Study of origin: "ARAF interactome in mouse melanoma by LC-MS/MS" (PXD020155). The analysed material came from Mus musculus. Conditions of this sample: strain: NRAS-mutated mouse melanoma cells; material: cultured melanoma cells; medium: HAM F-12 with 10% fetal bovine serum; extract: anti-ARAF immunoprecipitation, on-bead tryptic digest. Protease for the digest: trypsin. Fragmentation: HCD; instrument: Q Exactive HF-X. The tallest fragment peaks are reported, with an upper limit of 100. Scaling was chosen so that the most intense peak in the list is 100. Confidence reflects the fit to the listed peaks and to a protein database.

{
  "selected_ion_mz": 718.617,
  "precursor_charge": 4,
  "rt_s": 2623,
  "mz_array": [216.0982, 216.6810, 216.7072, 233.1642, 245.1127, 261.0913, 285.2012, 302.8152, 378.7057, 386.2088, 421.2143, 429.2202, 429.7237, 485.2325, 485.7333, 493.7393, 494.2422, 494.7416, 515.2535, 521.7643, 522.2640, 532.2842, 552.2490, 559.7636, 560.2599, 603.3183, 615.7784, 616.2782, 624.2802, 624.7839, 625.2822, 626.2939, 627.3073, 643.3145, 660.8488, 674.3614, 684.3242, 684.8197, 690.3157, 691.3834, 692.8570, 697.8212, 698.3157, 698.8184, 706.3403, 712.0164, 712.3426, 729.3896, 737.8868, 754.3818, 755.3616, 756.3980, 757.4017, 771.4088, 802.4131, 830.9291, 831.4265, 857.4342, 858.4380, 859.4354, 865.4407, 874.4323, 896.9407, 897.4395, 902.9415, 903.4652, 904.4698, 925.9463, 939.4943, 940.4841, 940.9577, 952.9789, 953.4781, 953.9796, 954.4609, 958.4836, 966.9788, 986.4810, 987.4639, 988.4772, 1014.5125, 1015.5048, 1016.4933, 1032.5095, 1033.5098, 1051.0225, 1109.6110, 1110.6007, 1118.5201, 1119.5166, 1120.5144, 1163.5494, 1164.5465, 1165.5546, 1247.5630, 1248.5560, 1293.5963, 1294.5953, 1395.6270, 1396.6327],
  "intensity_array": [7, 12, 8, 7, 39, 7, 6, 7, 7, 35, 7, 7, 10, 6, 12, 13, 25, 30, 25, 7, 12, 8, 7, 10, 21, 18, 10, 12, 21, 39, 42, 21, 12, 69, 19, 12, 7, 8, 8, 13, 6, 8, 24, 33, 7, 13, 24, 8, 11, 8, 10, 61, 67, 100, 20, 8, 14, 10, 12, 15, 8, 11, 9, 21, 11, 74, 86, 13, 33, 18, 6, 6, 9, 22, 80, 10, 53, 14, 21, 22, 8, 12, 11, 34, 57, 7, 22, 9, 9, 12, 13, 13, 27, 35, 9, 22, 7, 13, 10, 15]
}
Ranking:
1. GRSLGSLTSLHPNPGEGSGQPAPAAGTQAR	0.90
Mods: none
Elemental formula: C119H195N41O42
Matched intensity: 23%
Observed mass: 2870.439 Da
Stretches of unproven order: G1-H11, P12-N13, P14-G15, G26-R30
Peak assignments: y5+ 532.2842, y6+ 603.3183, y7+ 674.3614, y8+ 771.4088, y8++ 386.2088, y10+ 939.4943, b11+ 1109.6110, b13++ 660.8488, b15++ 737.8868, b16++ 802.4131, b17++ 830.9291, b18++ 874.4323, b19++ 902.9415, b20++ 966.9788, b21++ 1015.5048, b22++ 1051.0225, y5-NH3+ 515.2535, y8-NH3+ 754.3818, b15-NH3++ 729.3896, b18-H2O++ 865.4407, b20-NH3++ 958.4836, b17++ isotope 831.4265